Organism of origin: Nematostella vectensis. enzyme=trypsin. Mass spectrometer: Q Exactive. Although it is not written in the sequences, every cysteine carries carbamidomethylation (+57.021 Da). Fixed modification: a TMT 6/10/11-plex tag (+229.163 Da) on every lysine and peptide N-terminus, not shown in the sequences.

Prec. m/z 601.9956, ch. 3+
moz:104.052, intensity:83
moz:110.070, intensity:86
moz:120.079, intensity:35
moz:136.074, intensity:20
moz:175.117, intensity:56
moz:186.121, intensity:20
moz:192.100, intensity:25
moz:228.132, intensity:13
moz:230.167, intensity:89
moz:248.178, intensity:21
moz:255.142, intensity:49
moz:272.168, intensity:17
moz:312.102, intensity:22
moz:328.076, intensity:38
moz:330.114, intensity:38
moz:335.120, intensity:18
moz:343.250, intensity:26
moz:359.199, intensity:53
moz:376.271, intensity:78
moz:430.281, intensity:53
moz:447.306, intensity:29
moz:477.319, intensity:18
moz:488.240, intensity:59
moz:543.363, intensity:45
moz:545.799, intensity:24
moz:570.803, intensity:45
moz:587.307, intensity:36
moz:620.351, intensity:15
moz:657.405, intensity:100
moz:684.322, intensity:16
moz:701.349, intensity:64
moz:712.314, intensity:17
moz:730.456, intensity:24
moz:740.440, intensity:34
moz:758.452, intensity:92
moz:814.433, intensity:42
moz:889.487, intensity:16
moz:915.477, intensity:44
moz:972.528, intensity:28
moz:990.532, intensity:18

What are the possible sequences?
- ISLNTMTLNVESPR - confident

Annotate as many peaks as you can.
104.052 -> immonium M, 175.117 -> y1, 228.132 -> internal-LN, 230.167 -> whole tag, 255.142 -> y2-NH3, 272.168 -> y2, 343.250 -> b1, 359.199 -> y3, 430.281 -> b2, 488.240 -> y4, 543.363 -> b3, 587.307 -> y5, 657.405 -> b4, 684.322 -> y6-NH3, 701.349 -> y6, 730.456 -> a5, 740.440 -> b5-H2O, 758.452 -> b5, 814.433 -> y7, 889.487 -> b6, 915.477 -> y8, 972.528 -> b7-H2O, 990.532 -> b7